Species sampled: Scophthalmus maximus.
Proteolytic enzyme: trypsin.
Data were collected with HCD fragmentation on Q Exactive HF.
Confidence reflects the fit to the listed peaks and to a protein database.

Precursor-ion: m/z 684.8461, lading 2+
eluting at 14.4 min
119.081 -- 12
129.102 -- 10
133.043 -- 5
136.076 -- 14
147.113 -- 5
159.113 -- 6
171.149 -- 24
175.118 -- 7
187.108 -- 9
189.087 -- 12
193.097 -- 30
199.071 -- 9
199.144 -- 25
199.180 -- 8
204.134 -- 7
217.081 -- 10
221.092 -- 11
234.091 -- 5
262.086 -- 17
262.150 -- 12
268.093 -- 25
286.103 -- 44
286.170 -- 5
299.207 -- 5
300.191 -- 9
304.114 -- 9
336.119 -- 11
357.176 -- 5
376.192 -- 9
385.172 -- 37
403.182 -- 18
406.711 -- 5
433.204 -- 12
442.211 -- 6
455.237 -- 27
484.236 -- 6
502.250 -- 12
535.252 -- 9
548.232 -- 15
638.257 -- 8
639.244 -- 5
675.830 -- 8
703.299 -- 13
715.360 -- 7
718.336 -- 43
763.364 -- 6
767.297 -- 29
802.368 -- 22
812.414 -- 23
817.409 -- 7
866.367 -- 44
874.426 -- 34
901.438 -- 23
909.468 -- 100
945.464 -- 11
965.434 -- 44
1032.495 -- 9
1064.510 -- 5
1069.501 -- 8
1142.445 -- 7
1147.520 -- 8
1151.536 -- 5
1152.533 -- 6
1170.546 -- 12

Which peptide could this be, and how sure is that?
VVTC[+57.0215]PPPENIDK - very strong, 99%

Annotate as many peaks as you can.
ion	m/z
y1	147.11
y6	715.36
y7	812.41
y7 2+	406.71
y8	909.47
y8 2+	455.24
y9	1069.50
y9 2+	535.25
y10	1170.55
b2	199.14
b3	300.19
y1-H2O	129.10
y10-H2O	1152.53
b4-H2O	442.21
a2	171.15
int. ENI	357.18
imm. C(cam)	133.04
Looks chimeric with: DTSVVVEM[+15.9949]DNSR, 2+, precursor 684.31. Ions: y1 175.12, b2 217.08, y2 262.15, b3 304.11, y3 376.19, b4 403.18, b5 502.25, y5 638.26, y6 767.30, y7 866.37, y8 965.43, y9 1064.51, y10 1151.54